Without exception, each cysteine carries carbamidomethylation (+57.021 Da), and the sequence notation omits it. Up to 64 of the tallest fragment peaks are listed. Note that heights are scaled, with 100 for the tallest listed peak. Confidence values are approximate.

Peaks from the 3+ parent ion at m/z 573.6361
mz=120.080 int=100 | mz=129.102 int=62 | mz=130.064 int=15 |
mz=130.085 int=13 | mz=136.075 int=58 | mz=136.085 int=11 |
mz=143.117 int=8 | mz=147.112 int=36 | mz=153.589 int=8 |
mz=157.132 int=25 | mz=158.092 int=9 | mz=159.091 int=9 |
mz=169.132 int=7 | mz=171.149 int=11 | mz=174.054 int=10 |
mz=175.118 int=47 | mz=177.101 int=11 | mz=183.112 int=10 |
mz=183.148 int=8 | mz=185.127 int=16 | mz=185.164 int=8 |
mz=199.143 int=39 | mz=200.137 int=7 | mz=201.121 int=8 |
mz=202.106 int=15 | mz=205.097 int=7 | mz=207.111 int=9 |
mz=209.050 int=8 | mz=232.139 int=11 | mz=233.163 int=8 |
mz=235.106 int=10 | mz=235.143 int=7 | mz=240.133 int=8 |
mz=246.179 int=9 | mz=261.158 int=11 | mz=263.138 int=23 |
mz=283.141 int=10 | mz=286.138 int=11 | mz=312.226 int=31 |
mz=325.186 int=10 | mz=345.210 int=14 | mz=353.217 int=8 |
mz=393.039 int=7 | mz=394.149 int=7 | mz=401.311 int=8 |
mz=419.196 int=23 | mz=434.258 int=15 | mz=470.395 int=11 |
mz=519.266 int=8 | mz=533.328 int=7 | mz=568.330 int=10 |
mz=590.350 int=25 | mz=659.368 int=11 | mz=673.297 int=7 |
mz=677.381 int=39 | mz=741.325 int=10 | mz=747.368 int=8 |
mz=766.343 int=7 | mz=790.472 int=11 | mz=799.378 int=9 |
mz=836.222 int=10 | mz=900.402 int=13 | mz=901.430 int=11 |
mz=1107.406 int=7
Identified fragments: y1 +K = 147.112, y4 +SSL = 434.258, y5 +V = 533.328, y6 +G = 590.350, y7 +S = 677.381, y8 +L = 790.472, y1-18 = 129.102, y1-17 = 130.085, y7-18 = 659.368, b7-18 = 741.325
First choice: MPVQDTSVALSGVSSLK (prob. 90%)
PTMs: none
Elemental formula: C73H127N19O26S
Precursor mass error: -3.2 ppm
Bond coverage: 6 of 16
Species: Nitrospira moscoviensis
Precursor neutral mass: 1717.886 Da

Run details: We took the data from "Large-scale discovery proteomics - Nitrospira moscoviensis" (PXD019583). The sample comes from Nitrospira moscoviensis. Sample conditions: run type: fraction series; strain: M-1; genome: NZ_CP011801.1; material: cells; medium: NOB mineral salts medium with nitrite; setting: membrane bioreactor, steady state; extract: soluble protein fraction, high pH reversed-phase fractionated; fraction: high pH fraction 6. Peptides were produced with trypsin as the protease. Source instrument: Q Exactive.